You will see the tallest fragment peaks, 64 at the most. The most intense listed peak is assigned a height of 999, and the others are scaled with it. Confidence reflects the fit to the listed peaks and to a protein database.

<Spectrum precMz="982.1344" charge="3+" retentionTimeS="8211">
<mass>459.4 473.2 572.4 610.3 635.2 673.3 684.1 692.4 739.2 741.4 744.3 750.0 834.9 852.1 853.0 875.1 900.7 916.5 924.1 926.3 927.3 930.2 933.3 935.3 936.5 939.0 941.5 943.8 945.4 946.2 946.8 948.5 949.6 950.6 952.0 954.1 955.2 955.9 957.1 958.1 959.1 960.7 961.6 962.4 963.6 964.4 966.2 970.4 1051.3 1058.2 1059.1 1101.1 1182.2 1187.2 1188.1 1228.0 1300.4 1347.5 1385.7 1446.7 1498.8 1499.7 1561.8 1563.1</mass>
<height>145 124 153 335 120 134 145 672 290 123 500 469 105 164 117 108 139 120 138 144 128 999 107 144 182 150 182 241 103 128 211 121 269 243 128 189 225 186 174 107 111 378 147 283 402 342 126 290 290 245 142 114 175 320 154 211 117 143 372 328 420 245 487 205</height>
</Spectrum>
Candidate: (tmt)-NDITAWQEC(cam)VN(deam)NSMAQLEHQAVR
Conf.: 0.90
Lower-ranked matches: (tmt)-NDITAWQEC(cam)VNN(deam)SMAQLEHQAVR (0.05)
The fragments leave the site open.
PTMs: a TMT 6/10/11-plex tag on the N-terminus, carbamidomethylation on C9 and deamidation on N11
Chemical formula: C120[13C]4H195N36[15N]O42S2
Error: +0.3 ppm
Share of listed intensity explained: 48%
Backbone bonds with an ion: 17 of 22
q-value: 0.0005
Protein's organism: Homo sapiens
Neutral mass: 2943.381 Da
Peak assignments for the first candidate:
b6 930.2
y12 2+ 692.4
b5 744.3
y13 2+ 750.0
y13 1498.8
b22 2+ 1385.7
y5 610.3
b10 1446.7
y20 2+ 1187.2
y6 739.2
y9 1051.3
y8-H2O 962.4
y13 isotope 1499.7
y16 2+ 943.8
y10 1182.2
y7 852.1
b3 572.4
b9 1347.5
b4 673.3
y4 473.2
y11 2+ 635.2
b20 2+ 1300.4
y18 2+ 1101.1

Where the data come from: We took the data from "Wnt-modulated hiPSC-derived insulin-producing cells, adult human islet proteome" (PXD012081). The biological source of the sample is Homo sapiens. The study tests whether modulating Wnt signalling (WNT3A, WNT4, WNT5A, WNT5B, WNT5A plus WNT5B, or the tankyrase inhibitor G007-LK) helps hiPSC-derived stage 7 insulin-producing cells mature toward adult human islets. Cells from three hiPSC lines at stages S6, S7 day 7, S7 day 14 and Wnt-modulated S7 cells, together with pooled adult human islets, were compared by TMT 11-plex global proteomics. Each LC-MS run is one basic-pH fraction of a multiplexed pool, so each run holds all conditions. The protein sample was treated with trypsin for digestion. Acquisition details: instrument Orbitrap Fusion, fragmentation CID. Fragments were measured at unit resolution, so match them within 0.5 m/z.